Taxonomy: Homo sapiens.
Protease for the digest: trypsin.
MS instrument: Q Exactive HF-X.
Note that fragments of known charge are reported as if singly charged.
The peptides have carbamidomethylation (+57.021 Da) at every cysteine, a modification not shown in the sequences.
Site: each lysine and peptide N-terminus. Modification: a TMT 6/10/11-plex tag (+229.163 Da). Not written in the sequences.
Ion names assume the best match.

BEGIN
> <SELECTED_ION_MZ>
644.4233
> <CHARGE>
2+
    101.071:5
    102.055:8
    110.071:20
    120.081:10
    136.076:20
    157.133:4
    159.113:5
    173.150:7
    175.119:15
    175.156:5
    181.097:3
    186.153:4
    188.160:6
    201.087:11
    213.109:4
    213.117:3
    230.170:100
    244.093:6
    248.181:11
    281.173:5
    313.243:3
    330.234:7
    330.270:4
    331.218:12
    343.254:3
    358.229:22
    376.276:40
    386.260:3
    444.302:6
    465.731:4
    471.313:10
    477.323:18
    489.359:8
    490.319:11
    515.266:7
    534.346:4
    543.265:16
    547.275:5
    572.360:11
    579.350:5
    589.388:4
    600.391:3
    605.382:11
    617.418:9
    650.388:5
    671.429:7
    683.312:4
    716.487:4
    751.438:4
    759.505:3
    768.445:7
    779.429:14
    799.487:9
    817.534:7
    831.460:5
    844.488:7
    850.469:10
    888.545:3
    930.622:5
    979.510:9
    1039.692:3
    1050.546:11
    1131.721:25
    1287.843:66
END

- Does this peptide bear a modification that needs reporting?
  The answer is no.

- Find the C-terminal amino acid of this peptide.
  K = lysine.

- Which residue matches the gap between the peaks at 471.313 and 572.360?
  A difference of 101.047 is observed; it matches threonine (T), residue mass 101.048.

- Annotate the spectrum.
  230.170 → whole tag
1287.843 → precursor
376.276 → y1
358.229 → b1
572.360 → b3
471.313 → b2
617.418 → y3
799.487 → b5
489.359 → y2
330.234 → a1
671.429 → b4
817.534 → y5
930.622 → y6
101.071 → imm. Q
716.487 → y4
600.391 → y3-NH3

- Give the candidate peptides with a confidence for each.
  QLTVQLK
Confidence: secure

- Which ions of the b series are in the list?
  b1, b2, b3, b4 and b5.

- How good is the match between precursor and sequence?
  The calculated m/z comes out at 644.4237, for an error of -0.6 ppm.

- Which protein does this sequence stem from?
  KN motif and ankyrin repeat domain-containing protein 2 (KANK2, Q63ZY3), residues 225 to 231.